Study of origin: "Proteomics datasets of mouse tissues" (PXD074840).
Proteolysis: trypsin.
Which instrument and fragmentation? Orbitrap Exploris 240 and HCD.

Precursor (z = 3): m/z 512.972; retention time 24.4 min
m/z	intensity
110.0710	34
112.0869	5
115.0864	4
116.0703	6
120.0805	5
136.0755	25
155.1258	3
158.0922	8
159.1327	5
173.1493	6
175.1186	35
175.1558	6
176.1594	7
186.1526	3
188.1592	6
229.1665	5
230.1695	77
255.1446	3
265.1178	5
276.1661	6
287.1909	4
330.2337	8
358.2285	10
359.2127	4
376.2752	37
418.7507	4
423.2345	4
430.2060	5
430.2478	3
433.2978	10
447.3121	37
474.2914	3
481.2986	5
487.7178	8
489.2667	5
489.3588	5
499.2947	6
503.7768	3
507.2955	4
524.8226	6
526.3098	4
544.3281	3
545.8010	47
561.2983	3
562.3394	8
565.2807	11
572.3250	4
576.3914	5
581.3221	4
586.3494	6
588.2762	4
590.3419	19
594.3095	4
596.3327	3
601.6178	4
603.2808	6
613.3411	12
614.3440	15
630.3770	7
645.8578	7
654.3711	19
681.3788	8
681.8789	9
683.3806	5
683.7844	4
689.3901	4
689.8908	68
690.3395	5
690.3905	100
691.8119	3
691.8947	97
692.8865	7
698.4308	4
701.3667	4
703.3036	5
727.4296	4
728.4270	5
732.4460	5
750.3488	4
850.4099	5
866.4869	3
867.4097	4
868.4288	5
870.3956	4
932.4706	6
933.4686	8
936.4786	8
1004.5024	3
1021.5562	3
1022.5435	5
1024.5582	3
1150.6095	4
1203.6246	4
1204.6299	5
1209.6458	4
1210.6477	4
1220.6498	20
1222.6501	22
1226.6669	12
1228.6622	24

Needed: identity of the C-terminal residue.
K, lysine.

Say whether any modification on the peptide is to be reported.
Yes, this peptide has a TMT 6/10/11-plex tag on the N-terminus, a TMT 6/10/11-plex tag on K3 and a TMT 6/10/11-plex tag on K7.

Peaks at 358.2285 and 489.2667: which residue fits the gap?
The gap comes to 131.0382. The residue that fits is methionine (M), residue mass 131.0405.

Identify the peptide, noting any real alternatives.
(+229.16)-QMK(+229.16)EDAK(+229.16)
ID confidence: 0.98

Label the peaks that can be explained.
[(230.1695, "whole tag"), (330.2337, "a1"), (358.2285, "b1"), (376.2752, "y1"), (447.3121, "y2"), (489.2667, "b2"), (507.2955, "precursor-NH3^3"), (524.8226, "y5^2"), (544.3281, "y3-H2O"), (545.8010, "b5^2"), (562.3394, "y3"), (581.3221, "b6^2"), (590.3419, "y6^2")]

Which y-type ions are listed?
y1, y2, y3, y5 and y6.

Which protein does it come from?
Troponin C, skeletal muscle (Tnnc2, P20801), residues 83 to 89.